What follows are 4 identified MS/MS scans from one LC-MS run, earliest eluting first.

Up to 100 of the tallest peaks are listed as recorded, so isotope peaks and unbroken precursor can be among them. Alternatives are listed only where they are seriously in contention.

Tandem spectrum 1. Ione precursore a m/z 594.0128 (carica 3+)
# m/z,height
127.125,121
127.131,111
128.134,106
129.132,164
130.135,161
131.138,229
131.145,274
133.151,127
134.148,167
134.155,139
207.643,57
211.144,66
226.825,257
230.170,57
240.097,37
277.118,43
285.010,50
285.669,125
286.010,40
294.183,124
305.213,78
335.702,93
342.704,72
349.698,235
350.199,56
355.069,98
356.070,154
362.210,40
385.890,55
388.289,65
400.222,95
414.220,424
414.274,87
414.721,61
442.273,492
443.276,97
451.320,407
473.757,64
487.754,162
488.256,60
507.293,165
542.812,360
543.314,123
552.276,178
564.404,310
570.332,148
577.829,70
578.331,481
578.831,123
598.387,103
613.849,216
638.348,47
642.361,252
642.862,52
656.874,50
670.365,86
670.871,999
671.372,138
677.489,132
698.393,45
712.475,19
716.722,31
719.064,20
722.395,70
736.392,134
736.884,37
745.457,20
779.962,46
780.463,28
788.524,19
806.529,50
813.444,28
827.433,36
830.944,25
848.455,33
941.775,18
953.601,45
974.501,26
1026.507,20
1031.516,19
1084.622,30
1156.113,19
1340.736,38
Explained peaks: 451.320 [y1+ +K(+304.21)], 564.404 [y2+ +L], 677.489 [y3+ +I], 806.529 [y4+ +E], 953.601 [y5+ +F], 442.273 [b1+ +(+304.21)-H], 570.332 [b2+ +Q], 285.669 [b2++], 698.393 [b3+ +Q], 349.698 [b3++], 827.433 [b4+ +E], 414.220 [b4++], 974.501 [b5+ +F], 487.754 [b5++], 552.276 [b6++ +E], 788.524 [y4-H2O+], 414.274 [a1+], 305.213 [cleaved tag], 127.125 [tag reporter], 127.131 [tag reporter], 128.134 [tag reporter], 129.132 [tag reporter], 130.135 [tag reporter], 131.138 [tag reporter], 131.145 [tag reporter], 133.151 [tag reporter], 134.148 [tag reporter], 134.155 [tag reporter], 350.199 [b3++ isotope], 414.721 [b4++ isotope], 443.276 [b1+ isotope], 488.256 [b5++ isotope]
Potential peptides:
1. (+304.21)-HQQEFEILK(+304.21) - 99%
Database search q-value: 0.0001

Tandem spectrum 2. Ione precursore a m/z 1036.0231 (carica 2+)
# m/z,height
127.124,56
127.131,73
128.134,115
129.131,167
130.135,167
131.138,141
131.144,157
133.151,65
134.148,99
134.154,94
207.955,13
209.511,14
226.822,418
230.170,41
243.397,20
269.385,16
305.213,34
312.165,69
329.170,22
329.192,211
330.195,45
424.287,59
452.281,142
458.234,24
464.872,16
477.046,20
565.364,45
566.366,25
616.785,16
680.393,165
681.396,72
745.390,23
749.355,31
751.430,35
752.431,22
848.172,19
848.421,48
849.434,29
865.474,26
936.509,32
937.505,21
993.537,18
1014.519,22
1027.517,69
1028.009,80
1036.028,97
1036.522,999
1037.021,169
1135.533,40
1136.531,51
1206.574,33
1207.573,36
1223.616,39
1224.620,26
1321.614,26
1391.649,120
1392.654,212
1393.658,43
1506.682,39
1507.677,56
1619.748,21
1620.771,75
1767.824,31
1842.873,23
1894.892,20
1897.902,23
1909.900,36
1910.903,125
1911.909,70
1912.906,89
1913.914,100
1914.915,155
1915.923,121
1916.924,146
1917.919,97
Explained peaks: 329.192 [y3+ +PGR], 458.234 [y4+ +E], 749.355 [y7+ +GSF], 848.421 [y8+ +V], 1135.533 [y11+ +GTE], 1206.574 [y12+ +A], 1391.649 [y14+ +AN], 1506.682 [y15+ +D], 1619.748 [y16+ +L], 452.281 [b1+ +(+304.21)-F], 565.364 [b2+ +L], 680.393 [b3+ +D], 751.430 [b4+ +A], 865.474 [b5+ +N], 936.509 [b6+ +A], 993.537 [b7+ +G], 1223.616 [b9+ +TE], 312.165 [y3-NH3+], 424.287 [a1+], 1027.517 [prec-NH3++], 1036.028 [prec++], 305.213 [cleaved tag], 127.124 [tag reporter], 127.131 [tag reporter], 128.134 [tag reporter], 129.131 [tag reporter], 130.135 [tag reporter], 131.138 [tag reporter], 131.144 [tag reporter], 133.151 [tag reporter], 134.148 [tag reporter], 134.154 [tag reporter], 330.195 [y3+ isotope], 566.366 [b2+ isotope], 681.396 [b3+ isotope], 752.431 [b4+ isotope], 937.505 [b6+ isotope], 1136.531 [y11+ isotope], 1207.573 [y12+ isotope], 1224.620 [b9+ isotope], 1507.677 [y15+ isotope]
Potential peptides:
1. (+304.21)-FLDANAGTEVGSFEPGR - 99%
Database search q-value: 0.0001

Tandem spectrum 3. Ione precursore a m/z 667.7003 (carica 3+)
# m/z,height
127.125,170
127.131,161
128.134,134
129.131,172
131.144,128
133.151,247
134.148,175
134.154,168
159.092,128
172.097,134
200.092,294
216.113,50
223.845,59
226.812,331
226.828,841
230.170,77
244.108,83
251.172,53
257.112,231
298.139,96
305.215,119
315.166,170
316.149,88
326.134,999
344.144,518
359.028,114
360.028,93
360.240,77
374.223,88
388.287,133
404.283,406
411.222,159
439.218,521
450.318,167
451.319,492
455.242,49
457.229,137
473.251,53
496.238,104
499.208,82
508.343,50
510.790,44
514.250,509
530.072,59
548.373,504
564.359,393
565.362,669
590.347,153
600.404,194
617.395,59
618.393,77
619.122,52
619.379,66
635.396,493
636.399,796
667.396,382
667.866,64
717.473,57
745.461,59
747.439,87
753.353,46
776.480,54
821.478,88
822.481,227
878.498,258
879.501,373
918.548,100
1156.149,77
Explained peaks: 451.319 [y1+ +K(+304.21)], 548.373 [y2+ +P], 776.480 [y4+ +DL], 404.283 [b1+ +(+304.21)-V], 600.404 [b3+ +PV], 747.439 [b4+ +M(+15.99)], 305.215 [cleaved tag], 127.125 [tag reporter], 127.131 [tag reporter], 128.134 [tag reporter], 129.131 [tag reporter], 131.144 [tag reporter], 133.151 [tag reporter], 134.148 [tag reporter], 134.154 [tag reporter]
Potential peptides:
1. (+304.21)-VPVM(+15.99)FDSEDLPK(+304.21) - 90%
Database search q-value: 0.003

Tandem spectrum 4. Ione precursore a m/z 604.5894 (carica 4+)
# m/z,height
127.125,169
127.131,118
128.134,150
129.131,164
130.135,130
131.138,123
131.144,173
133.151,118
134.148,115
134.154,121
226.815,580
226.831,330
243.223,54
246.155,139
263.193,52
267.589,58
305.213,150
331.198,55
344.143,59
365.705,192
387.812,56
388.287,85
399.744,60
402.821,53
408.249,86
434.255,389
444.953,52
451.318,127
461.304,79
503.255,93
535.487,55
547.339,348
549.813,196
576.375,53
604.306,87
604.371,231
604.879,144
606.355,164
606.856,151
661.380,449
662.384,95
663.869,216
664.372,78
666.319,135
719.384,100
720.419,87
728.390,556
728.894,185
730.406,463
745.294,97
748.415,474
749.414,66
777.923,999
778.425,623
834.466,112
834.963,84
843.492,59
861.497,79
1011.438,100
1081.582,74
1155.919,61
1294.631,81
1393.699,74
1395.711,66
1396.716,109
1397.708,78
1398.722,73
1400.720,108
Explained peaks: 246.155 [y2+ +AR], 503.255 [y4+ +QE], 666.319 [y5+ +Y], 549.813 [y6++ +K(+304.21)], 606.355 [y7++ +L], 663.869 [y8++ +D], 728.390 [y9++ +E], 777.923 [y10++ +V], 834.466 [y11++ +I], 434.255 [b1+ +(+304.21)-E], 547.339 [b2+ +L], 661.380 [b3+ +N], 748.415 [b4+ +S], 861.497 [b5+ +I], 719.384 [y9-H2O++], 730.406 [b4-H2O+], 843.492 [b5-H2O+], 720.419 [a4+], 344.143 [int VED], 305.213 [cleaved tag], 127.125 [tag reporter], 127.131 [tag reporter], 128.134 [tag reporter], 129.131 [tag reporter], 130.135 [tag reporter], 131.138 [tag reporter], 131.144 [tag reporter], 133.151 [tag reporter], 134.148 [tag reporter], 134.154 [tag reporter], 606.856 [y7++ isotope], 662.384 [b3+ isotope], 664.372 [y8++ isotope], 728.894 [y9++ isotope], 749.414 [b4+ isotope], 778.425 [y10++ isotope], 834.963 [y11++ isotope]
Potential peptides:
1. (+304.21)-ELNSIVEDLK(+304.21)YQEAR - 99%
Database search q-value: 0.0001

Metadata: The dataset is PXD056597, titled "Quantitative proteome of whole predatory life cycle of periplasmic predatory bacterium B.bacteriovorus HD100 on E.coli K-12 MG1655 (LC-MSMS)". Species of origin: Bdellovibrio bacteriovorus HD100. Sample details: strain: HD100 and K-12 MG1655; material: cell pellet; genotype: wild type; medium: Ca/HEPES buffer. The enzyme used for digestion was trypsin. Instrument for these spectra: Orbitrap Fusion Lumos.